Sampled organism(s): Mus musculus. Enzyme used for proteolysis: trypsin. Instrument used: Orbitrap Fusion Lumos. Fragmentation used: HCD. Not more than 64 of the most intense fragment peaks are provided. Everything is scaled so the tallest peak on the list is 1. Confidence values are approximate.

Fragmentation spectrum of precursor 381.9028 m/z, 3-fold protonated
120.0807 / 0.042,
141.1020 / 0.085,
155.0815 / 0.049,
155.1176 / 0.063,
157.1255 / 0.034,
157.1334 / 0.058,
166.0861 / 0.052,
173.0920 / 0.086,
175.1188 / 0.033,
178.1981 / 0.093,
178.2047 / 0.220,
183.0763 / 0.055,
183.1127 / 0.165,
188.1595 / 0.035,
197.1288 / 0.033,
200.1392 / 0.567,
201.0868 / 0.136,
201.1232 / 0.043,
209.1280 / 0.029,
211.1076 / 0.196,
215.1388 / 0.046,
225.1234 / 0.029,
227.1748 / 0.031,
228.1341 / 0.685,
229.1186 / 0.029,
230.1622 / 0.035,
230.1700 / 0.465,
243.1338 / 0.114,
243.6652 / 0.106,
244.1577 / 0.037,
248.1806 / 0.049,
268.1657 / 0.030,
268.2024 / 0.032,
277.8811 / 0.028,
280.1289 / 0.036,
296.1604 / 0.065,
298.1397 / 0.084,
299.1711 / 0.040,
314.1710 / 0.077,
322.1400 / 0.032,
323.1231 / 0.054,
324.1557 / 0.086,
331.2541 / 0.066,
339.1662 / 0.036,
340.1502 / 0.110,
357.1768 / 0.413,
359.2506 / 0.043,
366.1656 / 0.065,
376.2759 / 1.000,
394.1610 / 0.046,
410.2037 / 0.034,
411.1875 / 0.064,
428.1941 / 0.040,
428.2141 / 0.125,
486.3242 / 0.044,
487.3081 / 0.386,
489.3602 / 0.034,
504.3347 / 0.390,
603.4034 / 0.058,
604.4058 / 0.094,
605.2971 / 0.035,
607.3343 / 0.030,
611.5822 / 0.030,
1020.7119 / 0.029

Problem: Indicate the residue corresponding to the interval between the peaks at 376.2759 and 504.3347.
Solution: Gap 128.0588: glutamine (Q), residue mass 128.0586.

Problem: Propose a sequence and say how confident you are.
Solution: NLEAIVQK[TMT6plex]
Confidence: 0.99

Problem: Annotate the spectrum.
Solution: 173.0920 int EA-CO; 183.0763 int EA-H2O; 200.1392 a2; 201.0868 int EA; 211.1076 b2-NH3; 215.1388 int LE-CO; 225.1234 int LE-H2O; 228.1341 b2; 230.1700 intact tag; 243.1338 int LE; 244.1577 y2-NH3^2; 296.1604 int LEA-H2O; 314.1710 int LEA; 339.1662 b3-H2O; 340.1502 b3-NH3; 357.1768 b3; 359.2506 y1-NH3; 376.2759 y1; 410.2037 b4-H2O; 411.1875 b4-NH3; 428.2141 b4; 486.3242 y2-H2O; 487.3081 y2-NH3; 504.3347 y2; 603.4034 y3

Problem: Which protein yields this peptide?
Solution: NADP-dependent malic enzyme (Me1, P06801), residues 363 to 370.

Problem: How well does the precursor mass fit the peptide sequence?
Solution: Taking 381.9027 as the calculated m/z, the error equals +0.3 ppm.

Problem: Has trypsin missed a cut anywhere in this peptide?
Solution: No missed cleavages.

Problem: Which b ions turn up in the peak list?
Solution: b2, b3 and b4.